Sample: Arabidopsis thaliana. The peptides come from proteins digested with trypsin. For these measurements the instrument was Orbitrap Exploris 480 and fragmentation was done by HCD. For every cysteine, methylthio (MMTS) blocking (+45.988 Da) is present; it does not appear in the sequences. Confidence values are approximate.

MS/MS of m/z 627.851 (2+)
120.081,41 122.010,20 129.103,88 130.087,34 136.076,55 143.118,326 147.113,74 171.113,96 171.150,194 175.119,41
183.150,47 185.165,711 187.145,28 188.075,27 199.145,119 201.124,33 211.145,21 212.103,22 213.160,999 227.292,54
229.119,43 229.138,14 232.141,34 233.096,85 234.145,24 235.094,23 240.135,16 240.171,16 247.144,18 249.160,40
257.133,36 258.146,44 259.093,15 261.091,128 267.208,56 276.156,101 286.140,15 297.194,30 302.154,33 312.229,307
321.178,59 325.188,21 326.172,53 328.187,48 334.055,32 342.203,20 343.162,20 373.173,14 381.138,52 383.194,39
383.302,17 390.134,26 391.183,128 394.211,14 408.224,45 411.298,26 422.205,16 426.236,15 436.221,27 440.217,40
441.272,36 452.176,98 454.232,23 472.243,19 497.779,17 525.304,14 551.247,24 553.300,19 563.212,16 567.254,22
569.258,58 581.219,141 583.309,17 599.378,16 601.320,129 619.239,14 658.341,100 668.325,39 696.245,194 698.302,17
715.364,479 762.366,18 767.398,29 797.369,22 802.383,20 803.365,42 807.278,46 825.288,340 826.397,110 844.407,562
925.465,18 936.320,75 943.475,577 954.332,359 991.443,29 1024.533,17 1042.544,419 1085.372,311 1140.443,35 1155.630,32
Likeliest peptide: VLVVEGGPIDEK, firm
Calculated monoisotopic mass: 1253.6867 Da
Cleavages seen: 10 of 11
Neutral mass: 1253.687 Da
Interpreted peaks:
147.113 → y1
276.156 → y2
391.183 → y3
601.320 → y5
658.341 → y6
715.364 → y7
844.407 → y8
943.475 → y9
472.243 → y9^2+
1042.544 → y10
1155.630 → y11
213.160 → b2
312.229 → b3
411.298 → b4
129.103 → y1-18
130.087 → y1-17
258.146 → y2-18
373.173 → y3-18
583.309 → y5-18
826.397 → y8-18
925.465 → y9-18
1024.533 → y10-18
185.165 → a2
383.302 → a4
171.150 → int. VV-28
183.150 → int. PI-28
199.145 → int. VV
201.124 → int. VE-28
211.145 → int. PI
212.103 → int. GGP
229.119 → int. VE
286.140 → int. VEG
325.188 → int. GGPI
326.172 → int. PID
328.187 → int. VVE
343.162 → int. VEGG
383.194 → int. GPID
441.272 → int. LVVE